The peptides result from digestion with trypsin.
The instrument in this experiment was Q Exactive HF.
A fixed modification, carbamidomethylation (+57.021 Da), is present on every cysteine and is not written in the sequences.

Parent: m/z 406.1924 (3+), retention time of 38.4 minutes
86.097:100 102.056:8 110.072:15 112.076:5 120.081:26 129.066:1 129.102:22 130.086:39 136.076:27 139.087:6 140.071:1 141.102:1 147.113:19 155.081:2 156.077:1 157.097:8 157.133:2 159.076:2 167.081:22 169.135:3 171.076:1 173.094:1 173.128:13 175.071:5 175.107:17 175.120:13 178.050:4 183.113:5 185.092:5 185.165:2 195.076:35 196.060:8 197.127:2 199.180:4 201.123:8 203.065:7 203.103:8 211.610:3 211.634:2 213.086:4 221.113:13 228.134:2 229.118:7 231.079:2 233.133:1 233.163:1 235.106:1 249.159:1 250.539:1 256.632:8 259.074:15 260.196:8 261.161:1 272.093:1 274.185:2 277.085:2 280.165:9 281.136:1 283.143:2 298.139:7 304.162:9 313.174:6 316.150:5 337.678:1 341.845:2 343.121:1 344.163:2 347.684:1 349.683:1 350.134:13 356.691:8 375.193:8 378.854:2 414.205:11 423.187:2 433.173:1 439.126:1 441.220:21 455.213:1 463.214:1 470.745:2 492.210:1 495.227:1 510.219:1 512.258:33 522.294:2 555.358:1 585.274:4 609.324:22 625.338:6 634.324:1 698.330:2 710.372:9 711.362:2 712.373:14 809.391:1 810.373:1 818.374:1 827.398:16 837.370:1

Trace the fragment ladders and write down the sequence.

The precursor ion at m/z 406.1924 carries charge 3+, so its neutral mass is 1215.555 Da.

y series, read from the C-terminus, beginning at water plus a proton (19.018):
y1 175.120: +156.102 = R
y2 304.162: +129.042 = E
y3 441.220: +137.058 = H
y4 512.258: +71.038 = A
y5 625.338: +113.080 = L/I
y6 712.373: +87.035 = S
y7 827.398: +115.025 = D
Delta (MH+ - last y): 389.16 = a gap, left open

These steps get as far as [gap 389.16]DSLAHER, leaving the gaps open. Leu and Ile weigh the same, so both are written L.

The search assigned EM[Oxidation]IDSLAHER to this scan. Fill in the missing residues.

389.16 Da is EM[Oxidation]I, whose residues add up to 389.162.
Calculated mass 1215.555 Da; observed 1215.555 Da.

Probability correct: 99%
Peak annotations: [(86.097, "imm(L/I)"), (102.056, "a1"), (110.072, "imm(H)"), (175.120, "y1"), (213.086, "b2-64"), (221.113, "y3(2+)"), (256.632, "y4(2+)"), (259.074, "b2-18"), (277.085, "b2"), (298.139, "int. IDS-18"), (304.162, "y2"), (313.174, "y5(2+)"), (316.150, "int. IDS"), (347.684, "y6-18(2+)"), (356.691, "y6(2+)"), (414.205, "y7(2+)"), (441.220, "y3"), (470.745, "y8(2+)"), (495.227, "y4-17"), (512.258, "y4"), (625.338, "y5"), (712.373, "y6"), (809.391, "y7-18"), (810.373, "y7-17"), (827.398, "y7")]